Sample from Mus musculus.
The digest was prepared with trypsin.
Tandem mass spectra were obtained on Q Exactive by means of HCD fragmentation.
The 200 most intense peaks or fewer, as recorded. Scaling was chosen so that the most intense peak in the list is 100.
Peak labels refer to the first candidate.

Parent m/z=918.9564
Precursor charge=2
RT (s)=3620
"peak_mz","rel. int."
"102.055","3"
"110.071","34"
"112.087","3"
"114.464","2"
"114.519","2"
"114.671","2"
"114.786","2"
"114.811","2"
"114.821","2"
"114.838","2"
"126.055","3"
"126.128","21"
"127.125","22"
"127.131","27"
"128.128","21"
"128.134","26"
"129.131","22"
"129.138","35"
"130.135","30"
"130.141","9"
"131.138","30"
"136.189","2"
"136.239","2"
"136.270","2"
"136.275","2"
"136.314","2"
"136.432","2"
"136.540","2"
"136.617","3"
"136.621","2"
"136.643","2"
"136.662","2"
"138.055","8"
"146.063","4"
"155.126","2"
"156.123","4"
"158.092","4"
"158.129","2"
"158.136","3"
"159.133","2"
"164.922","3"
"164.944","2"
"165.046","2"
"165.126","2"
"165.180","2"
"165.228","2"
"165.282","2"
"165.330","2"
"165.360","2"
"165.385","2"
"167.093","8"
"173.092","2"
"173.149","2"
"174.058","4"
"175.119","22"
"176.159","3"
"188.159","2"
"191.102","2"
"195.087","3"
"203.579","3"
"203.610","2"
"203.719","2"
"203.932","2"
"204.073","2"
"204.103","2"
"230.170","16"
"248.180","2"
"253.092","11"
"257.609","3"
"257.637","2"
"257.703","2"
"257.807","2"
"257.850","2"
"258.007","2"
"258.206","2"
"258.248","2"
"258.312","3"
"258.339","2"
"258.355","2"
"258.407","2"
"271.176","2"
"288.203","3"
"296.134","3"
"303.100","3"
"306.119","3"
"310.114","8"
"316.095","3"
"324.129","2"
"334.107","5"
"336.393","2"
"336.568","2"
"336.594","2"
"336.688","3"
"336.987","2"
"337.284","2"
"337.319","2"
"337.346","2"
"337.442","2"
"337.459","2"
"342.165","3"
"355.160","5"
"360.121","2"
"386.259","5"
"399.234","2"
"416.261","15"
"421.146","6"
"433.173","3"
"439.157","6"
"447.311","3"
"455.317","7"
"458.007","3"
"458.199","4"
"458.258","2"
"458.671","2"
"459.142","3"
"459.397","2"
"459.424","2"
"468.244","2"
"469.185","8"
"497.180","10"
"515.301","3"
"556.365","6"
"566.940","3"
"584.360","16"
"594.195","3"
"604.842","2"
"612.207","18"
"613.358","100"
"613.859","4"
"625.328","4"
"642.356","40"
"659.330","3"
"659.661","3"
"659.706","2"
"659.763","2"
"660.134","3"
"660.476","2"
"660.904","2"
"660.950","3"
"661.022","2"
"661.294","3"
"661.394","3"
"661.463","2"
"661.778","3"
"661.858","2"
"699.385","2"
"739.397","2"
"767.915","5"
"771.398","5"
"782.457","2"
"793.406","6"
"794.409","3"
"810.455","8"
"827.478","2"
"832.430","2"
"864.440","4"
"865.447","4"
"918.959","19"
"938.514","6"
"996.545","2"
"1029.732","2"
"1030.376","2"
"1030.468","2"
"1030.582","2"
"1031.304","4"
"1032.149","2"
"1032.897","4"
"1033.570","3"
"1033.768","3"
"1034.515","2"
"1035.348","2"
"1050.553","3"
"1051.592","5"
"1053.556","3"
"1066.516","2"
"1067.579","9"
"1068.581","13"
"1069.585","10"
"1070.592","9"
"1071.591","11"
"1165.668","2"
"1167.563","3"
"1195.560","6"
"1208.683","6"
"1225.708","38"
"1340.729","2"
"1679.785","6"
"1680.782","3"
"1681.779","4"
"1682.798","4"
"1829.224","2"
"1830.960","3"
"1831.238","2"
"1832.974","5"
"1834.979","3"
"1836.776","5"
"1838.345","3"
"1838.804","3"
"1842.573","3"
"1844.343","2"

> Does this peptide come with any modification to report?
Yes, it carries acetylation on the N-terminus and a TMT 6/10/11-plex tag on K7.

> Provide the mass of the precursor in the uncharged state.
1835.898 Da. Working: subtract the proton mass 1.00728 from the m/z, then multiply by 2.

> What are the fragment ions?
175.119 = y1, 288.203 = y2, 416.261 = y3, 642.356 = y5, 771.398 = y6, 1225.708 = y8, 613.358 = y8++, 1340.729 = y9, 739.397 = y10++, 767.915 = y11++, 832.430 = y12++, 174.058 = b1, 303.100 = b2, 360.121 = b3, 497.180 = b4, 612.207 = b5, 1066.516 = b7, 1195.560 = b8, 158.092 = y1-NH3, 271.176 = y2-NH3, 399.234 = y3-NH3, 625.328 = y5-NH3, 1208.683 = y8-NH3, 604.842 = y8-NH3++, 594.195 = b5-H2O, 146.063 = a1, 469.185 = a4, 1167.563 = a8, 918.959 = parent++, 167.093 = internal GH-CO, 195.087 = internal GH, 253.092 = internal HD, 306.119 = internal EGH-H2O, 310.114 = internal GHD, 324.129 = internal EGH, 355.160 = internal PEQ, 439.157 = internal EGHD, 455.317 = internal PK(+229.16), 468.244 = internal PEQL, 584.360 = internal PK(+229.16)E, 699.385 = internal DPK(+229.16)E, 810.455 = internal PK(+229.16)EPE, 938.514 = internal PK(+229.16)EPEQ, 102.055 = immonium E, 110.071 = immonium H, 112.087 = immonium R-NH3, 230.170 = tag ion, 126.128 = reporter, 127.125 = reporter, 127.131 = reporter, 128.128 = reporter, 128.134 = reporter, 129.131 = reporter, 129.138 = reporter, 130.135 = reporter, 130.141 = reporter, 131.138 = reporter, 613.859 = y8++ M+1

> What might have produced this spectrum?
(+42.01)-MEGHDPK(+229.16)EPEQLR
Certainty: high, 99%
Other candidates: n/a

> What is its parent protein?
Heterogeneous nuclear ribonucleoprotein A3 (Gm6793, B2RXM2), residues 1 to 13.

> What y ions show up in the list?
y1, y2, y3, y5, y6, y8, y9, y10, y11 and y12.

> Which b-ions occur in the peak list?
b1, b2, b3, b4, b5, b7 and b8.